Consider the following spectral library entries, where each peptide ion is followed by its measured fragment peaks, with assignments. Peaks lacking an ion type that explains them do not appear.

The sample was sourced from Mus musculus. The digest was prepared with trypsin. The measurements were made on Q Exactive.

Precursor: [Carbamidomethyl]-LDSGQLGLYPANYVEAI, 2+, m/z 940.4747
101.071/87 <imm(Q)>
102.055/78 <imm(E)>
132.102/110 <y1+>
136.076/999 <imm(Y)>
143.118/695 <a1+>
171.113/69 <b1+>
203.138/87 <y2+>
258.144/73 <a2+>
273.116/65 <int. SGQ>
283.141/710 <int. PAN>
286.140/331 <b2+>
430.193/74 <b4+>
446.202/266 <int. YPAN>
558.249/312 <b5+>
671.335/145 <b6+>
711.332/84 <b7-NH3+>
728.356/312 <b7+>
841.442/72 <b8+>
1004.498/103 <b9+>
Match confidence: 90%